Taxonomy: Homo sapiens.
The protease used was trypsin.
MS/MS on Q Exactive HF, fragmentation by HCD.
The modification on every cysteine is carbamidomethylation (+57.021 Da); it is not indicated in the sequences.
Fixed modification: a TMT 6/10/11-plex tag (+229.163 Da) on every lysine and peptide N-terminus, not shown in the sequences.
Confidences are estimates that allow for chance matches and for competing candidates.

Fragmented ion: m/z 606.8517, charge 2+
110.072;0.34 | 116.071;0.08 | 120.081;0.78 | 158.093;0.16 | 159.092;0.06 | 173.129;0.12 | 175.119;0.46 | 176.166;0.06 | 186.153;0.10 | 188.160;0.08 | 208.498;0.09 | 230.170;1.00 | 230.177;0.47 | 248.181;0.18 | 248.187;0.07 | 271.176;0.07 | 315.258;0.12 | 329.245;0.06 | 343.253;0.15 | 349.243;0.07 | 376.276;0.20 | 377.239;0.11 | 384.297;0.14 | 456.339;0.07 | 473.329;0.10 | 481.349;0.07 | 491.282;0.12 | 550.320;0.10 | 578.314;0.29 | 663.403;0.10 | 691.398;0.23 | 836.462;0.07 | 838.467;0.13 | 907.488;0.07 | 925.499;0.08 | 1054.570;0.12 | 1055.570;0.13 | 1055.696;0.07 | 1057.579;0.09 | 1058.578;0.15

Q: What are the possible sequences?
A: FNSLFSLR, probability 99%

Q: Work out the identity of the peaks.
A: y1+ at 175.119, y7+ at 836.462, b1+ at 377.239, b2+ at 491.282, b3+ at 578.314, b4+ at 691.398, b5+ at 838.467, b6+ at 925.499, y1-NH3+ at 158.093, y2-NH3+ at 271.176, b6-H2O+ at 907.488, a1+ at 349.243, a3+ at 550.320, a4+ at 663.403, imm(F) at 120.081, cleaved tag at 230.170